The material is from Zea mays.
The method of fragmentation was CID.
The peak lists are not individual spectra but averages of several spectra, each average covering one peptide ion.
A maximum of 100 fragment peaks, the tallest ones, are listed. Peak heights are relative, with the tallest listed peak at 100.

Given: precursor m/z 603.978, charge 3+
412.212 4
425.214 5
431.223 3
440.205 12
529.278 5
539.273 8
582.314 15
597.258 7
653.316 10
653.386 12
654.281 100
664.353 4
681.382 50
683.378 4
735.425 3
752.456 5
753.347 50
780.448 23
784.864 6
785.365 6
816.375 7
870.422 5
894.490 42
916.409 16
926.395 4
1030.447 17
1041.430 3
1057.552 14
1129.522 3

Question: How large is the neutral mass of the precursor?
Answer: 1808.912 Da, where the mass equals 3 times (m/z − 1.00728).

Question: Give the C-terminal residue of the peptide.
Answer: K (lysine).

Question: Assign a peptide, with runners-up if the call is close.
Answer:
1) KIPADGVVNYVGGDMFK | 99%

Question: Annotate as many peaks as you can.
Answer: 425.214 = y3 | 440.205 = internal PADGV | 529.278 = b10^2+ | 539.273 = internal PADGVV | 582.314 = b6 | 597.258 = y5 | 653.386 = a7 | 654.281 = y6 | 664.353 = b7-17 | 681.382 = b7 | 752.456 = a8 | 753.347 = y7 | 780.448 = b8 | 784.864 = y15^2+ | 785.365 = y15^2+ iso1 | 894.490 = b9 | 916.409 = y8 | 1030.447 = y9 | 1057.552 = b10 | 1129.522 = y10

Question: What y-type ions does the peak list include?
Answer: y3, y5, y6, y7, y8, y9, y10 and y15.